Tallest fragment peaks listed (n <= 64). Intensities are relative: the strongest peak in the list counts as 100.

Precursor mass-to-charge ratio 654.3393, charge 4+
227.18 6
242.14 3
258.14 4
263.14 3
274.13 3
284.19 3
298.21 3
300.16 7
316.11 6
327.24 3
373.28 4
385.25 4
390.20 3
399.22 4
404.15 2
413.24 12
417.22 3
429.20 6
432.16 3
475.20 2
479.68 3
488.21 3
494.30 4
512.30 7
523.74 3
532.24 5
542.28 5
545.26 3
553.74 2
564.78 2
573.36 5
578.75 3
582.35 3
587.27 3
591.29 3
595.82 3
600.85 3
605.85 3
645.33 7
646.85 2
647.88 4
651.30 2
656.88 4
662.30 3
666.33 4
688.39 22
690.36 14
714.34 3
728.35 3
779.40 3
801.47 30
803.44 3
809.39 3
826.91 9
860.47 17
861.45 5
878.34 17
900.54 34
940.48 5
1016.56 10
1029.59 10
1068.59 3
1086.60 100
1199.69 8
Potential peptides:
  YFHSNDNPVVAGALLGVGIVNC[+57.0215]GIK (90%)
PTMs: carbamidomethylation on C22
Explained intensity: 16%
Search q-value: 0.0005
Peak annotations: 479.68 [b8-NH3^2+], 488.21 [b8^2+], 578.75 [b10-NH3^2+], 587.27 [b10^2+], 591.29 [y5], 651.30 [b12^2+], 690.36 [y6], 803.44 [y7], 860.47 [y8], 878.34 [b7], 1016.56 [y10]

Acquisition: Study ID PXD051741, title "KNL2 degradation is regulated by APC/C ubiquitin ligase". The sample was taken from Arabidopsis thaliana. The sample: extract: IgG bead affinity purification, in-gel tryptic digest. Proteolysis: trypsin. The experiment used maXis as its mass spectrometer.